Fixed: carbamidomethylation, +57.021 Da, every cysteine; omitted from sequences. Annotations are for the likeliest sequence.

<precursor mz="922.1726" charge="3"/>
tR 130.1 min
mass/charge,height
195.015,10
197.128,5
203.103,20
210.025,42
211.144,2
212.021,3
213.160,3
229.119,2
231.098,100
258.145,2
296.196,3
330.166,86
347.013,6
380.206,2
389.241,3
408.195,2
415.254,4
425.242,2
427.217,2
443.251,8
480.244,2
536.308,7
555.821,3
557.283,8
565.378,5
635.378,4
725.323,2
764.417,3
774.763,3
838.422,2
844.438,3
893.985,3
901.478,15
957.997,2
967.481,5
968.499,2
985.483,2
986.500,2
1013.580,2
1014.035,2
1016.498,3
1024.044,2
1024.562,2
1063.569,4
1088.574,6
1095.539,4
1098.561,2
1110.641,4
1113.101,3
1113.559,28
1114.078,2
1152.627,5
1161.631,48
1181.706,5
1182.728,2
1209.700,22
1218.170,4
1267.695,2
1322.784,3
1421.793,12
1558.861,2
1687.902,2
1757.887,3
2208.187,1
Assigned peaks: 389.241 is y3+, 536.308 is y4+, 635.378 is y5+, 764.417 is y6+, 901.478 is y7+, 1016.498 is y8+, 1113.559 is y9+, 557.283 is y9++, 1757.887 is y15+, 1014.035 is y17++, 1063.569 is y18++, 1113.101 is y19++, 1161.631 is y20++, 1218.170 is y21++, 1267.695 is y22++, 231.098 is b2+, 330.166 is b3+, 443.251 is b4+, 258.145 is y2-H2O+, 1095.539 is y9-H2O+, 2208.187 is y19-NH3+, 1152.627 is y20-H2O++, 425.242 is b4-H2O+, 203.103 is a2+, 415.254 is a4+, 197.128 is internal-PV, 211.144 is internal-LP, 213.160 is internal-VL, 229.119 is internal-EV, 296.196 is internal-PVV, 725.323 is internal-PN(deam)HEVF
Candidate: TEVLPVVIRPPTSYVPN(deam)HEVFLEK
Confidence in the match: high, 99%
Alternative assignments: none
Calculated monoisotopic mass: 2763.4847 Da
Precursor error: +4.1 ppm
Explained intensity: 70%
Bonds covered: 14 of 23
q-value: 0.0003
Source protein: Small ribosomal subunit protein mS41 (LtaPh_3306500, A0A640KQY2)
Position in protein: 38-61
Precursor neutral mass: 2763.496 Da
Order not fixed by the main ion series: T1-E2, I8-R9, P10-V15, L22-K24

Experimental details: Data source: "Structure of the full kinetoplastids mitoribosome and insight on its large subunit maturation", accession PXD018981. Species listed for the study: Leishmania tarentolae and Trypanosoma cruzi cruzi. Proteins were digested with trypsin. Setup: Q Exactive, HCD.